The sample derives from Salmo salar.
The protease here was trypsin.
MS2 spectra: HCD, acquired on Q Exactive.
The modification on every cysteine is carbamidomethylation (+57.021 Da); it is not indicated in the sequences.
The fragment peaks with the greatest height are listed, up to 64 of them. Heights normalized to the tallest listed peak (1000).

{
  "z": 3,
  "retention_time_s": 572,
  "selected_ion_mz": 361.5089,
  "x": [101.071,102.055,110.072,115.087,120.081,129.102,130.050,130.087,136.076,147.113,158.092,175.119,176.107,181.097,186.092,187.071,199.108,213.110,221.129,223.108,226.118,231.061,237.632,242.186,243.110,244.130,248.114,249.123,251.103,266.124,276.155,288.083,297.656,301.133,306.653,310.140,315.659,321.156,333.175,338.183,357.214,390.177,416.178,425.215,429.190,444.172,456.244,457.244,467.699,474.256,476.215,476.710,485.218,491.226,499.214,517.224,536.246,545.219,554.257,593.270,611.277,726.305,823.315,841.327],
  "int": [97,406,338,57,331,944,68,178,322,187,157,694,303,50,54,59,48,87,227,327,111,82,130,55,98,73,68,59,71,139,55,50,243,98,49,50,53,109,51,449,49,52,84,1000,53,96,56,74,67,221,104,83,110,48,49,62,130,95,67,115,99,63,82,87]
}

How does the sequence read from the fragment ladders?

From precursor m/z 361.5089 and charge 3+, the neutral mass comes to 1081.505 Da.

y series, reading in from the C-terminus, initial value water plus a proton (19.018):
y1 175.119: +156.101 = R
y2 338.183: +163.064 = Y
y3 425.215: +87.032 = S
y4 554.257: +129.042 = E
y5 611.277: +57.020 = G
y6 726.305: +115.028 = D
y7 841.327: +115.022 = D
Whole peptide (MH+) minus the last y ion: 241.19 = a gap that fits K + L/I (order open)

The b-ion series, read from the N-terminus, with a start of 1.007 (one proton):
b2 242.186: +241.179 = a gap that fits K + L/I (order open)
b3 357.214: +115.028 = D

Putting the steps together: {241.179}DDGESYR. This is not a full sequence.

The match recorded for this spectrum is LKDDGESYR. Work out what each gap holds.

LK accounts for the 241.179 gap (calc. 241.179).
The whole peptide comes to 1081.504 Da, against 1081.505 measured.

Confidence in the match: 0.99
Fragment ions: y1 175.119; y2 338.183; y3 425.215; y3++ 213.110; y4 554.257; y5 611.277; y6 726.305; y7 841.327; y8++ 485.218; b2 242.186; b3 357.214; y1-NH3 158.092; y2-NH3 321.156; y4-H2O 536.246; y5-H2O 593.270; y7-H2O 823.315; y8-H2O++ 476.215; int DDG 288.083; int KDDG 416.178; imm. E 102.055; imm. Y 136.076